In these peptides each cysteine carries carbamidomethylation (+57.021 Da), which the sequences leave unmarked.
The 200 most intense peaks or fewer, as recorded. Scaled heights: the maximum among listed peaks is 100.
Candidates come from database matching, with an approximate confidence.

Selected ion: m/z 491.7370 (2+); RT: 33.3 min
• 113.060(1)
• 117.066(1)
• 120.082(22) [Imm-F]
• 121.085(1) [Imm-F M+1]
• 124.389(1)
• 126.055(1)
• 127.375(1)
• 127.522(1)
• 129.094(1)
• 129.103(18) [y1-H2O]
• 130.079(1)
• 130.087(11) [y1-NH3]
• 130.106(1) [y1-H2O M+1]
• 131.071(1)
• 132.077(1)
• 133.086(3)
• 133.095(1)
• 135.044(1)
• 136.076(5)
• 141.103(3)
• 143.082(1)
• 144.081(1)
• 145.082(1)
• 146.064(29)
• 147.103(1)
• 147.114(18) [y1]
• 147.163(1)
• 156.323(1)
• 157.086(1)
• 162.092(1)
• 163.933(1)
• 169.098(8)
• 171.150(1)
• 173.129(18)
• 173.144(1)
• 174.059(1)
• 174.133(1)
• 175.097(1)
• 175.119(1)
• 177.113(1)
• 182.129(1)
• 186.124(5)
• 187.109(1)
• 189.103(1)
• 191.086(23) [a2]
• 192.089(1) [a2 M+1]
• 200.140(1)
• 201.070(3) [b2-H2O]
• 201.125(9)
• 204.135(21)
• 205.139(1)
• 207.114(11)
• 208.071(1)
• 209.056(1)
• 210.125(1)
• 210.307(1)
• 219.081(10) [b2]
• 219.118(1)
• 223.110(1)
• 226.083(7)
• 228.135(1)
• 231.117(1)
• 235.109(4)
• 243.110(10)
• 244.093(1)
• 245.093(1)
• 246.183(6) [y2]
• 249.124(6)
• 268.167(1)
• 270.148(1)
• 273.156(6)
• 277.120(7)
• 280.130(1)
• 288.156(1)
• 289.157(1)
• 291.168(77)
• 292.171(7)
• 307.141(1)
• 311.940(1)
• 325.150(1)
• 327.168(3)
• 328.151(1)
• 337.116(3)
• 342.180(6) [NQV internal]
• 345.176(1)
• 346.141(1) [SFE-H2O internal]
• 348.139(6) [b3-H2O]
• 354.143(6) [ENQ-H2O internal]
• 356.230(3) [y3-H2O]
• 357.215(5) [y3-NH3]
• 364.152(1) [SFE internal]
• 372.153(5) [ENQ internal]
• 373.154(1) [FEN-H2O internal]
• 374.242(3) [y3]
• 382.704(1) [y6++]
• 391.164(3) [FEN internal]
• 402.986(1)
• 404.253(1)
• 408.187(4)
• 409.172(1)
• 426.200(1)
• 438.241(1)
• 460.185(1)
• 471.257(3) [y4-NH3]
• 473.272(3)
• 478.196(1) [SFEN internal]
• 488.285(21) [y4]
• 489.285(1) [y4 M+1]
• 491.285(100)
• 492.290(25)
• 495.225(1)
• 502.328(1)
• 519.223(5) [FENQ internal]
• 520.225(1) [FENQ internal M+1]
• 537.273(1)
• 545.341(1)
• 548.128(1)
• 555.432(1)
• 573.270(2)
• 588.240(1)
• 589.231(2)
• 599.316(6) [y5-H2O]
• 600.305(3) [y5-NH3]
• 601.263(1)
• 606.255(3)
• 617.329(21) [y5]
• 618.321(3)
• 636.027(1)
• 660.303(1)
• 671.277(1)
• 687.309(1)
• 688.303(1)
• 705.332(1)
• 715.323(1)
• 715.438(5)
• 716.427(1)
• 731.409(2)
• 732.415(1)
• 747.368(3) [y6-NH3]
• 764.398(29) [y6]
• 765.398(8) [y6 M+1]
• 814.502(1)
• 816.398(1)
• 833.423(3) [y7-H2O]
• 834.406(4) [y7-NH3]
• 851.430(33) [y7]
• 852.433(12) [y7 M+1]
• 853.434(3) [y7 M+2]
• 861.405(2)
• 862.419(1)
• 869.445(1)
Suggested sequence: MSFENQVK
Match probability: 0.99
Modifications: none | Formula: C42H67N11O14S | Calculated mass: 981.4590 Da | Mass error: +0.5 ppm | Share of listed intensity explained: 40% | Bonds covered: 7 of 7 | Source protein: Intraflagellar transport protein 74 homolog (IFT74, Q96LB3) | Species: Homo sapiens | Residues whose order the peaks leave open: none

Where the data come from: organism=Homo sapiens. MS2 fragmentation method: HCD.